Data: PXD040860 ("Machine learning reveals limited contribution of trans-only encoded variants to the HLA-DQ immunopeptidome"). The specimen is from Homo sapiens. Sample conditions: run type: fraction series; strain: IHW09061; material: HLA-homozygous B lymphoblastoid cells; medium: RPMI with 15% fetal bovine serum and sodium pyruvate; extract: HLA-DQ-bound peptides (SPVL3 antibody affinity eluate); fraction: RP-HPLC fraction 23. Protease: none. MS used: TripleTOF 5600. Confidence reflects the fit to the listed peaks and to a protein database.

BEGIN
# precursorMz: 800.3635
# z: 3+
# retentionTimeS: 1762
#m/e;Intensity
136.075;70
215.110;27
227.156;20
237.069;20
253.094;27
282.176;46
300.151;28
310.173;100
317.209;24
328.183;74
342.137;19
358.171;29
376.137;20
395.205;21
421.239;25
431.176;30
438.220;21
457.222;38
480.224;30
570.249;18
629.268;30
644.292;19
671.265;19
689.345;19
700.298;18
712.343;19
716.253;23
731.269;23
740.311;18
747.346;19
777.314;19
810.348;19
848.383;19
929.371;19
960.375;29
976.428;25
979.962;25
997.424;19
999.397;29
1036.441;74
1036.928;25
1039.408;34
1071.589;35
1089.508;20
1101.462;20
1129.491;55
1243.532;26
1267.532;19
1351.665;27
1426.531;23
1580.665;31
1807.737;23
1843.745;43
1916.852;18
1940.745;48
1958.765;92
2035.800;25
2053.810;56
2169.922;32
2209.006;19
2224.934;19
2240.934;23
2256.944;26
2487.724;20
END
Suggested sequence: [+42.0106]-VSVINTVDTSHEDMIHDAQMD
Confidence in the match: 90%
Next best: none
Molecular formula: C98H155N27O39S2 | Monoisotopic mass: 2398.0417 Da | Explained intensity: 31% | Protein: Protein SEC13 homolog (SEC13, P55735) | Residues: 2-22 | Organism: Homo sapiens
Explained peaks:
b3-H2O+ 310.173
b3+ 328.183
y11++ 671.265
y6+ 716.253
y8+ 960.375
y18++ 1036.441
y20++ 1129.491
y17-H2O+ 1940.745
y17+ 1958.765
y18-H2O+ 2053.810
y20-NH3+ 2240.934